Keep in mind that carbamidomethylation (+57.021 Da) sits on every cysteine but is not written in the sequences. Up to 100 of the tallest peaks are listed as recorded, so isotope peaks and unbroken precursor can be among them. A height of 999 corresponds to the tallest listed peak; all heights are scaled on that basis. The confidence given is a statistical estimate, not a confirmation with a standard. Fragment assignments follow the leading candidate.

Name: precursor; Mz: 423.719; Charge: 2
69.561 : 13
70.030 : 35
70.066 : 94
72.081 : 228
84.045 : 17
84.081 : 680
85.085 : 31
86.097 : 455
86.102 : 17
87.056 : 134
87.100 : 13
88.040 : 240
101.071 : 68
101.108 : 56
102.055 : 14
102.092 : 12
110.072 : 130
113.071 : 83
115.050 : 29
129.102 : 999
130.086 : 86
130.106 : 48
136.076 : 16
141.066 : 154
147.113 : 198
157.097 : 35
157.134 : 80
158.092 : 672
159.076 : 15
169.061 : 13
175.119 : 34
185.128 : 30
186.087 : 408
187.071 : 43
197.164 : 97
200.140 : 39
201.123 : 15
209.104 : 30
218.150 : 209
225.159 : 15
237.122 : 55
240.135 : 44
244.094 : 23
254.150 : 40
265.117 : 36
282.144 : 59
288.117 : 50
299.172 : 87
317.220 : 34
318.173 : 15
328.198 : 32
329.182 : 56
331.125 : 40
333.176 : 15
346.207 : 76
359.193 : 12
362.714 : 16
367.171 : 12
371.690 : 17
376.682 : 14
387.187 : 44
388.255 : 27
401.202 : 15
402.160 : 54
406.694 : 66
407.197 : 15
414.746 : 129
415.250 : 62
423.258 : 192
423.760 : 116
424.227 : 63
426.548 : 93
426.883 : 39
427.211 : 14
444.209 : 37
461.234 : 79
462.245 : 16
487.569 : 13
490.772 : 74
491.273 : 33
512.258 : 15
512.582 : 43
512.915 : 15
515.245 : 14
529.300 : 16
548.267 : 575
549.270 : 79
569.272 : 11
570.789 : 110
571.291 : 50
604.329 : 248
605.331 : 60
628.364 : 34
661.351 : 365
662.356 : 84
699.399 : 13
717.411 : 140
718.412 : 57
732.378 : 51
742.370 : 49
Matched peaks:
147.113 y1+
218.150 y2+
346.207 y3+
461.234 y4+
548.267 y5+
661.351 y6+
186.087 b2+
299.172 b3+
129.102 y1-H2O+
130.086 y1-NH3+
200.140 y2-H2O+
201.123 y2-NH3+
328.198 y3-H2O+
329.182 y3-NH3+
444.209 y4-NH3+
169.061 b2-NH3+
282.144 b3-NH3+
87.056 a1+
158.092 a2+
157.134 int. AI-CO
185.128 int. AI
244.094 int. DQ
331.125 int. SDQ
387.187 int. AISD
402.160 int. SDQA
84.045 imm(Q-NH3)
84.081 imm(K-NH3)
86.097 imm(L/I)
88.040 imm(D)
101.071 imm(Q)
101.108 imm(K)
85.085 imm(K-NH3) isotope
87.100 imm(L/I) isotope
130.106 y1-H2O+ isotope
549.270 y5+ isotope
662.356 y6+ isotope
Leading candidate: NAISDQAK
How sure: 99%
Other possibilities: n/a
Mods: none
Intensity explained: 65%
Bond coverage: 6 of 7
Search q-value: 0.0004
Order not shown by the fragments: N1-A2
Probably mixed in: KISEAVAK [z=2] - y3+ 317.220, y4+ 388.255, b5+ 529.300, y6+ 604.329, b6+ 628.364, b7+ 699.399, y7+ 717.411

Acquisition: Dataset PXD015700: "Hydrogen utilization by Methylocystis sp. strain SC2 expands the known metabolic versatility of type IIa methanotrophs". The analysed material came from Methylocystis hydrogenophila. The sample: strain: SC2; material: cells. The peptides result from digestion with trypsin. Instrument | Q Exactive.